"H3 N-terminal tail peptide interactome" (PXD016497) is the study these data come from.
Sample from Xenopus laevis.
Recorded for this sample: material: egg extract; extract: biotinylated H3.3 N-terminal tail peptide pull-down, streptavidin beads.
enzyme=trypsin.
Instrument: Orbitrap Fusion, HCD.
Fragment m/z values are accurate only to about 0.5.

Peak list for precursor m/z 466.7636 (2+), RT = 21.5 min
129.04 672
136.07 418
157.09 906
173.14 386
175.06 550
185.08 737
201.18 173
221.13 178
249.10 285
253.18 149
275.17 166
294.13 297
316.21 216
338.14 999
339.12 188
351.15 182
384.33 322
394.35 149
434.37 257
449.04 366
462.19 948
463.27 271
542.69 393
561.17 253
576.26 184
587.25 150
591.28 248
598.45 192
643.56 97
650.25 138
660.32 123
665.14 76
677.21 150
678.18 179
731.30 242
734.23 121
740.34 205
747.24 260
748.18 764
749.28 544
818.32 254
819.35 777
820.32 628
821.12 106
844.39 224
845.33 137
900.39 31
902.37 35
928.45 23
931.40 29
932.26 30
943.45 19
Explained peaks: 294.13 y2, 462.19 y4, 576.26 y5, 677.21 y6, 748.18 y7, 819.35 y8, 185.08 b2, 129.04 y1-H2O, 731.30 y7-NH3, 157.09 a2, 463.27 y4 isotope
Assignment: IAATNPAFK
Certainty: 99%
Modified residues: none
Elemental formula: C43H69N11O12
Calculated mass: 931.5127 Da
Precursor mass error: -0.1 ppm
Share of listed intensity explained: 39%
Bonds covered: 6 of 8
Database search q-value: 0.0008
Measured neutral mass: 931.513 Da